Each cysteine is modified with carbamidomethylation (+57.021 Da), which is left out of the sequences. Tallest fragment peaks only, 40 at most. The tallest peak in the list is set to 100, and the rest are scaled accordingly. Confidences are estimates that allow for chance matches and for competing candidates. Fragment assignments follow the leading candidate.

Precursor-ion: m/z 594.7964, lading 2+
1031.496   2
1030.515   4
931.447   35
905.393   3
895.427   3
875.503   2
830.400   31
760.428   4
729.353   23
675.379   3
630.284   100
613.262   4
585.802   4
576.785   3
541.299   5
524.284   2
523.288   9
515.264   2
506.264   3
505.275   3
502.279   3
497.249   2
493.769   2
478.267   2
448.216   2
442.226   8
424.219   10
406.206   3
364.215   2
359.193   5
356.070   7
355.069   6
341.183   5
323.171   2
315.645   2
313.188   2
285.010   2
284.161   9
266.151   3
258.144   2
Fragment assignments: {"y5": 630.284, "y5²⁺": 315.645, "y6": 729.353, "y7": 830.400, "y8": 931.447, "y9": 1030.515, "b3": 258.144, "b4": 359.193, "y5-NH3": 613.262, "b4-H2O": 341.183, "b5-H2O": 442.226, "b6-H2O": 541.299, "PNRE internal": 497.249}
Interpretation: GTVTTVPNRED, 99%
Modifications: none
Chemical formula: C48H81N15O20
Theoretical neutral mass: 1187.5782 Da
Intensity explained: 71%
Protein match: Small ribosomal subunit protein uS4A (rpsD1, Q1D749)
Taxon: Myxococcus xanthus
Specificity: one end was not made by the enzyme

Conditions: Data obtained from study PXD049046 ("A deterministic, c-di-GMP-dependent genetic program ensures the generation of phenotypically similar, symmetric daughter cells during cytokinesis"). Sample: Myxococcus xanthus. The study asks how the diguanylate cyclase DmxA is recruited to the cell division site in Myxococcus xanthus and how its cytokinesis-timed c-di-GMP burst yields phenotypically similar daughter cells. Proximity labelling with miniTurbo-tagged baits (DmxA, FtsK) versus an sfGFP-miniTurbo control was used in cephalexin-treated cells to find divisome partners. The sample: material: cells; treatment: biotin 100 µM and cephalexin 35 µg/ml; time: 4 h; medium: 1% CTT liquid medium; extract: streptavidin enrichment of biotinylated proteins, on-bead tryptic digest. Peptides were generated by digestion with trypsin. Spectra were acquired by HCD fragmentation; the instrument was Orbitrap Exploris 480.